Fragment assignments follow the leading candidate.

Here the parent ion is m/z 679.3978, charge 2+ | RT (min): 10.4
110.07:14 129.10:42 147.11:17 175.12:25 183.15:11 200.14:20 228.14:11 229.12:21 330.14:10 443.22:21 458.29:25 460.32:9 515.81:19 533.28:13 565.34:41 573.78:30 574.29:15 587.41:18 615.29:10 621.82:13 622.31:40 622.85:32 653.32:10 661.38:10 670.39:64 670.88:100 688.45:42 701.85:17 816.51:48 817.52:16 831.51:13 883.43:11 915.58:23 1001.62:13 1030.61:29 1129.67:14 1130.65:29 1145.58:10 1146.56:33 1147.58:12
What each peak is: y1 +K 147.11, y4 +VTI 460.32, y7 +QKD 831.51, y9 +AV 1001.62, y10 +E 1130.65, b2 +QV 228.14, y1-H2O 129.10, a2 200.14, prec-H2O++ 670.39, prec-NH3++ 670.88
Match: QVEAVQKDVTIK - fairly high
Elemental formula: C59H104N16O20
Theoretical neutral mass: 1356.7613 Da
Mass error: +14.5 ppm
Share of listed intensity explained: 34%
Cleavages seen: 5 of 11
Species: Acididesulfobacillus acetoxydans
Precursor neutral mass: 1356.781 Da

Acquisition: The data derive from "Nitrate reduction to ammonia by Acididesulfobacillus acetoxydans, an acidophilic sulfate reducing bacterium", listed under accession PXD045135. The specimen is from Acididesulfobacillus acetoxydans. The sample: strain: DSM 29876; material: cells; medium: anoxic basal medium with glycerol and yeast extract; time: mid-exponential phase; treatment: nitrate as electron acceptor (20 mM nitrate). The proteins underwent trypsin digestion. Instrument: Orbitrap Exploris 480 (fragmentation by HCD).